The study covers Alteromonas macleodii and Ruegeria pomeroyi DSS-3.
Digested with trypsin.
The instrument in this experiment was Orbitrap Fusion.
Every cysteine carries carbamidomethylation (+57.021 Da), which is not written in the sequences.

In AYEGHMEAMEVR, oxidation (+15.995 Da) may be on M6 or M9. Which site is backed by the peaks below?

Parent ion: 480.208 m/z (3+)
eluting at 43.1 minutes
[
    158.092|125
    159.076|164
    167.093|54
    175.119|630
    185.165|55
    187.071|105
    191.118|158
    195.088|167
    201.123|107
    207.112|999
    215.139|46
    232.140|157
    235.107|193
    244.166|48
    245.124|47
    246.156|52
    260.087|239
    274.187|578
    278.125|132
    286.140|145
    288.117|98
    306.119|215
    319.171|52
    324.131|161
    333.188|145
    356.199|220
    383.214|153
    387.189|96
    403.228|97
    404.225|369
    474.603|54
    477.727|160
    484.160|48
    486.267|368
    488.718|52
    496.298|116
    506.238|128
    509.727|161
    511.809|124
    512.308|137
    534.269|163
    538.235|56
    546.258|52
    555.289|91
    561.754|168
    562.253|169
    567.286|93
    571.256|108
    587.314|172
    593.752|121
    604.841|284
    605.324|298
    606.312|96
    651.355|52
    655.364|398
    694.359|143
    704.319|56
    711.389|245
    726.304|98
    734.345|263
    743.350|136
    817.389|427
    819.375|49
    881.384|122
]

Supporting ion data: y4 at 534.269 and y6 at 734.345. Fit: M6, not M9. The peptide is AYEGHM[Oxidation]EAMEVR; the site is M6.

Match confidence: 99%
Peaks accounted for: y1-17 (158.092), y1 (175.119), a2 (207.112), b2 (235.107), y2 (274.187), int(EGH-18) (306.119), int(EGH) (324.131), y3 (403.228), y8-64^2+ (477.727), y9-64^2+ (506.238), y8^2+ (509.727), y4 (534.269), y9^2+ (538.235), y10-18^2+ (593.752), y6 (734.345), y7-64 (817.389), y7 (881.384)